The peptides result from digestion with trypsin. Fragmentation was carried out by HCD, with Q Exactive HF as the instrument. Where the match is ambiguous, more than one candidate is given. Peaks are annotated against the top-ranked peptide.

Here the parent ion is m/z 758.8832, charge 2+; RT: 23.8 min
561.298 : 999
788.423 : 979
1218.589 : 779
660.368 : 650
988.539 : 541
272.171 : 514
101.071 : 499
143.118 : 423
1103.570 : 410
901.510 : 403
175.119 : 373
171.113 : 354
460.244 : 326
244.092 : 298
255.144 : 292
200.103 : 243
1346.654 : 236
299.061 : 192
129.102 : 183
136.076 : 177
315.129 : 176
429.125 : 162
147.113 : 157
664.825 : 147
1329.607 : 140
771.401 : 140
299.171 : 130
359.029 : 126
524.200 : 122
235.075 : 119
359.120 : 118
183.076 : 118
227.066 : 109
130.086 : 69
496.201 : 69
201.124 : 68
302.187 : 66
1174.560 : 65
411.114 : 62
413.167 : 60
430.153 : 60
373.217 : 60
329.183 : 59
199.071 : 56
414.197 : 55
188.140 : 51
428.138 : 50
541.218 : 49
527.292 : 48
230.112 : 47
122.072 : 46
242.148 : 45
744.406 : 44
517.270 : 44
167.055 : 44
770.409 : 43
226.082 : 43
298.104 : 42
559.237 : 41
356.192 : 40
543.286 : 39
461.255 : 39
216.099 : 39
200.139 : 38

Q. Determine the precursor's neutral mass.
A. The expression (m/z − 1.00728) × 2 evaluates to 1515.752 Da.

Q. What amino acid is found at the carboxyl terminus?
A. That is arginine (R).

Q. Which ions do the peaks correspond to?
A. 175.119 y1 +R | 272.171 y2 +P | 373.217 y3 +T | 460.244 y4 +S | 561.298 y5 +T | 660.368 y6 +V | 788.423 y7 +Q | 901.510 y8 +L | 988.539 y9 +S | 1103.570 y10 +D | 1218.589 y11 +D | 1346.654 y12 +Q | 171.113 b2 +VA | 299.171 b3 +Q | 414.197 b4 +D | 255.144 y2-NH3 | 356.192 y3-NH3 | 543.286 y5-H2O | 770.409 y7-H2O | 771.401 y7-NH3 | 664.825 y12-H2O++ | 143.118 a2 | 200.103 internal-AQ | 201.124 internal-SL | 216.099 internal-QD-CO | 242.148 internal-LQ | 244.092 internal-QD | 315.129 internal-AQD | 329.183 internal-SLQ | 359.120 internal-QDD | 430.153 internal-AQDD | 101.071 Imm-Q

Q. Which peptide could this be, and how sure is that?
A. {"VAQDDSLQVTSTPR": "99%"}

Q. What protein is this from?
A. ABC transporter domain-containing protein (PTTT1_LOCUS159, A0A8J9TC08), residues 79 to 92.

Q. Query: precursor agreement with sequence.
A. The computed m/z is 758.8837; the error is therefore -0.7 ppm.